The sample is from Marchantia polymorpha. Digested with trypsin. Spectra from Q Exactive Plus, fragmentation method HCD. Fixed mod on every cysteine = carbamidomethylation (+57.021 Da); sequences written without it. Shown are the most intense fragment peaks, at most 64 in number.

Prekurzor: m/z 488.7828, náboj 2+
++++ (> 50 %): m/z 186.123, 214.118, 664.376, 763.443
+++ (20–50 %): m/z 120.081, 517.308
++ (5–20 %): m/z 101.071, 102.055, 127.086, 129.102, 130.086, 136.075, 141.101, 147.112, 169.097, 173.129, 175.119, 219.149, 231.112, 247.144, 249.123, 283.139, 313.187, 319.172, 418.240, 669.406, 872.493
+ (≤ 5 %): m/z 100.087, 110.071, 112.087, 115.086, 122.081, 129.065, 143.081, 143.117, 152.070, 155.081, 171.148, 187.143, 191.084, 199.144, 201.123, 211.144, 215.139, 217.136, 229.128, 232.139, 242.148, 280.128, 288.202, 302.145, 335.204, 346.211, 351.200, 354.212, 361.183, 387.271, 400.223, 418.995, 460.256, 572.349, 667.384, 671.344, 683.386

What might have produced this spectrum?
NVVFVVSGR
Chance of being right: 0.99
Runners-up: none in contention

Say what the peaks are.
imm R-NH3: 112.087
imm F: 120.081
VV-CO internal: 171.148
y1: 175.119
a2: 186.123
VV internal: 199.144
b2: 214.118
VF-CO internal: 219.149
y2: 232.139
VF internal: 247.144
y3-NH3: 302.145
b3: 313.187
y3: 319.172
VVF internal: 346.211
y4: 418.240
b4: 460.256
y5: 517.308
y6: 664.376
y7: 763.443

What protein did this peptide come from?
alpha,alpha-trehalose-phosphate synthase (UDP-forming) (AXG93_2852s1030, A0A176WKJ3), residues 624 to 632.

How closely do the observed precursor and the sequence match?
The computed m/z is 488.7824; the error is therefore +0.9 ppm.

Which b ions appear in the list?
b2, b3 and b4.

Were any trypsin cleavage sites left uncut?
There are none.